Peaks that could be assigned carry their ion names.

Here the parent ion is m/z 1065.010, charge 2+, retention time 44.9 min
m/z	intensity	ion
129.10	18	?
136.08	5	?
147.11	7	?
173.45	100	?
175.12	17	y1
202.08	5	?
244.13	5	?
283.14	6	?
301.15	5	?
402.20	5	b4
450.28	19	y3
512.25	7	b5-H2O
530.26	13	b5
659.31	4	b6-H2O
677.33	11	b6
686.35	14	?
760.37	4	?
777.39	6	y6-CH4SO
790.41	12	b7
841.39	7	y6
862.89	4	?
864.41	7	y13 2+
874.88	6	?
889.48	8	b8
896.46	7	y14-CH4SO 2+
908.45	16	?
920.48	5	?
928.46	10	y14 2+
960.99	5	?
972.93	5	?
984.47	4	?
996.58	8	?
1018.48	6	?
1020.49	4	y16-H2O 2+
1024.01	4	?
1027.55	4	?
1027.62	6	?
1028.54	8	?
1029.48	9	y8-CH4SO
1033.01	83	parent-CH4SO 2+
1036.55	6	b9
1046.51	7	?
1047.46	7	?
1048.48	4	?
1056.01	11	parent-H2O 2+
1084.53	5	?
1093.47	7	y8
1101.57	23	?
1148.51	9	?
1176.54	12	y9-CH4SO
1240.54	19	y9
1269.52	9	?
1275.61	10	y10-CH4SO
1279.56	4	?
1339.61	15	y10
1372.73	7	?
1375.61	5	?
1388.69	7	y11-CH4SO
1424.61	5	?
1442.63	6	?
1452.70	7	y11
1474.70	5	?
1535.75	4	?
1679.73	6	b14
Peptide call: ASDKQFIVFHDM[+15.9949]EDKFR - very high
Molecular formula: C95H141N25O29S
Calculated monoisotopic mass: 2128.0048 Da
Explained intensity: 48%
Backbone bonds with an ion: 10 of 16
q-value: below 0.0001
Taxon: Sulfurospirillum multivorans
Residues the ladder does not order: A1-D3, H10-D11, M12-D14, K15-F16

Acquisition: Species in the dataset: Sulfurospirillum multivorans and Sulfurospirillum cavolei NBRC 109482. Sample conditions: material: cells; extract: crude extract, short SDS gel cleanup. The proteins underwent trypsin digestion. Acquisition: HCD on Orbitrap Fusion.